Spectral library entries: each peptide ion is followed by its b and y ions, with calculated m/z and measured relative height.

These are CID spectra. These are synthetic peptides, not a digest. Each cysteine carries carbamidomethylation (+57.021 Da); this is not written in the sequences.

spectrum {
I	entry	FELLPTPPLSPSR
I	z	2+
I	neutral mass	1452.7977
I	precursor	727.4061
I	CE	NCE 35
Mass;intensity;Annotation
951.526;1.00;y9
390.202;0.26;b3
503.286;0.19;b4
277.118;0.13;b2
753.425;0.12;y7
476.267;0.07;y9++
701.387;0.07;b6
532.809;0.05;y10++
1064.610;0.04;y10
377.216;0.03;y7++
656.373;0.03;y6
446.236;0.02;y4
589.351;0.02;y11++
854.473;0.02;y8
1177.694;0.02;y11
359.204;0.01;y3
1008.576;0.01;b9
1095.609;0.01;b10
}

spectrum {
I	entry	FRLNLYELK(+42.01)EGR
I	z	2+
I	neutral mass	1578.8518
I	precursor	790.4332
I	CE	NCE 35
Mass;intensity;Annotation
936.494;1.00;b7
644.388;0.62;b5
1348.726;0.55;b10
1276.690;0.45;y10
773.415;0.42;y6
1049.578;0.36;b8
1163.605;0.26;y9
1219.683;0.21;b9
531.289;0.15;y4
1405.747;0.13;b11
807.451;0.11;b6
232.140;0.09;y2
304.177;0.07;b2
716.899;0.06;y11++
361.183;0.04;y3
582.306;0.04;y9++
610.345;0.03;b9++
417.261;0.01;b3
674.867;0.01;b10++
703.377;0.01;b11++
}

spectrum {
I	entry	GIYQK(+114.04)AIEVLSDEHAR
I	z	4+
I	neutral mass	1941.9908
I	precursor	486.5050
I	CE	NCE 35
Mass;intensity;Annotation
591.636;1.00;y14+++
528.259;0.61;y9++
584.801;0.30;y10++
463.738;0.28;y8++
444.751;0.27;b7++
414.204;0.23;y7++
390.203;0.13;y10+++
357.662;0.10;y6++
388.208;0.08;b6++
509.272;0.08;b8++
775.410;0.07;b6
620.320;0.06;y11++
314.146;0.04;y5++
537.281;0.04;y13+++
558.806;0.04;b9++
462.235;0.03;b4
615.348;0.03;b10++
171.113;0.02;b2
334.176;0.02;b3
352.690;0.02;b5++
494.595;0.02;y12+++
714.317;0.02;y6
888.494;0.02;b7
256.632;0.01;y4++
309.495;0.01;y8+++
704.373;0.01;b5
}

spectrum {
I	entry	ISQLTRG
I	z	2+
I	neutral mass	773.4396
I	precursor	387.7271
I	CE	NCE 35
Mass;intensity;Annotation
574.331;1.00;y5
446.272;0.83;y4
287.669;0.71;y5++
333.188;0.54;y3
201.123;0.37;b2
350.211;0.36;b6++
661.363;0.29;y6
442.266;0.19;b4
232.140;0.17;y2
329.182;0.15;b3
331.185;0.10;y6++
543.314;0.04;b5
}

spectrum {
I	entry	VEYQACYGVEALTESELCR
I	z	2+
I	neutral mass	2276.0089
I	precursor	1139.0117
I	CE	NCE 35
Mass;intensity;Annotation
894.399;1.00;y7
1207.562;0.85;y10
1363.652;0.65;y12
1078.520;0.59;y9
1024.956;0.57;y17++
664.308;0.51;y5
1007.483;0.43;y8
1070.461;0.38;b9
793.351;0.33;y6
1383.625;0.32;b12
1526.716;0.31;y13
1686.746;0.25;y14
914.371;0.21;b7
1270.541;0.20;b11
1199.504;0.19;b10
1757.783;0.17;y15
943.425;0.16;y16++
577.276;0.13;y4
971.393;0.13;b8
1306.631;0.13;y11
448.234;0.11;y3
751.308;0.10;b6
591.277;0.09;b5
1613.715;0.09;b14
1484.673;0.08;b13
520.240;0.05;b4
335.150;0.04;y2
879.395;0.04;y15++
1942.874;0.04;b17
392.182;0.03;b3
843.877;0.03;y14++
1700.747;0.03;b15
1829.790;0.03;b16
1089.478;0.02;y18++
}

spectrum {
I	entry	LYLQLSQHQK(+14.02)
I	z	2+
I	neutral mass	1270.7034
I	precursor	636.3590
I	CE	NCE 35
Mass;intensity;Annotation
498.285;1.00;y8++
754.421;0.90;y6
882.479;0.62;y7
995.563;0.41;y8
277.155;0.38;b2
579.817;0.38;y9++
641.337;0.34;y5
426.246;0.25;y3
518.297;0.20;b4
390.239;0.19;b3
554.305;0.19;y4
289.187;0.18;y2
983.531;0.18;b8
1111.589;0.15;b9
441.743;0.11;y7++
718.413;0.04;b6
846.472;0.04;b7
377.714;0.02;y6++
}

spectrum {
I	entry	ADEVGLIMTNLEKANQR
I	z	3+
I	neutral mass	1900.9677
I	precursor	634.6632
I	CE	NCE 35
Mass;intensity;Annotation
744.404;1.00;y13++
659.351;0.38;y11++
602.809;0.33;y10++
793.938;0.27;y14++
745.395;0.25;y6
858.479;0.20;y7
715.893;0.14;y12++
537.289;0.09;y9++
415.182;0.08;b4
585.288;0.07;b6
616.353;0.07;y5
316.114;0.06;b3
486.765;0.06;y8++
698.372;0.05;b7
829.412;0.03;b8
187.071;0.02;b2
417.220;0.02;y3
472.204;0.02;b5
488.258;0.02;y4
915.973;0.02;y16++
707.866;0.01;b13++
743.385;0.01;b14++
930.460;0.01;b9
}

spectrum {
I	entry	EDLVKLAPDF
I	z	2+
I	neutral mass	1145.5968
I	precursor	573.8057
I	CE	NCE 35
Mass;intensity;Annotation
378.166;1.00;y3
769.445;0.33;b7
690.382;0.27;y6
449.203;0.09;y4
789.451;0.07;y7
457.229;0.06;b4
562.287;0.06;y5
698.408;0.05;b6
281.113;0.04;y2
509.284;0.04;y9++
245.077;0.03;b2
358.161;0.03;b3
902.535;0.03;y8
981.525;0.03;b9
166.086;0.02;y1
491.266;0.02;b9++
451.771;0.01;y8++
866.498;0.01;b8
}

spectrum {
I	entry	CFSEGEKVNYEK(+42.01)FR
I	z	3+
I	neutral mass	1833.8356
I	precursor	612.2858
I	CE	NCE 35
Mass;intensity;Annotation
764.376;1.00;y12++
656.338;0.23;y10++
720.859;0.15;y11++
308.106;0.08;b2
621.336;0.07;y4
492.293;0.06;y3
784.399;0.06;y5
838.340;0.06;b7
898.442;0.06;y6
395.138;0.04;b3
563.306;0.04;y8++
322.187;0.02;y2
392.703;0.02;y5++
449.725;0.02;y6++
524.181;0.02;b4
526.229;0.02;b9++
710.245;0.02;b6
469.208;0.01;b8++
499.259;0.01;y7++
627.828;0.01;y9++
937.408;0.01;b8
997.510;0.01;y7
}

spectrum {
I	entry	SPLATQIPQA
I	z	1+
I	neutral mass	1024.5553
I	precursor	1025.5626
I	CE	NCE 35
Mass;intensity;Annotation
711.404;1.00;b7
598.320;0.13;b6
936.515;0.05;b9
315.166;0.02;y3
369.213;0.02;b4
428.250;0.02;y4
470.261;0.02;b5
657.357;0.01;y6
808.456;0.01;b8
}

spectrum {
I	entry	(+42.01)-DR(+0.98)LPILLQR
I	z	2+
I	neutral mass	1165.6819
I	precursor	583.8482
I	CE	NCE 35
Mass;intensity;Annotation
739.482;1.00;y6
428.214;0.52;b3
315.130;0.27;b2
416.262;0.14;y3
303.178;0.13;y2
852.567;0.13;y7
864.519;0.13;b7
751.435;0.12;b6
529.346;0.09;y4
638.351;0.09;b5
505.329;0.05;y8++
992.578;0.05;b8
175.119;0.03;y1
370.245;0.02;y6++
426.787;0.02;y7++
496.792;0.02;b8++
525.267;0.02;b4
642.430;0.01;y5
}

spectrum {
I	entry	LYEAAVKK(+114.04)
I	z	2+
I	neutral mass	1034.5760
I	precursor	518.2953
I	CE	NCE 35
Mass;intensity;Annotation
759.436;1.00;y6
630.393;0.45;y5
277.155;0.41;b2
488.319;0.30;y3
559.356;0.30;y4
461.753;0.27;y7++
389.251;0.18;y2
406.197;0.17;b3
477.234;0.13;b4
548.271;0.09;b5
647.340;0.09;b6
922.499;0.05;y7
380.222;0.03;y6++
}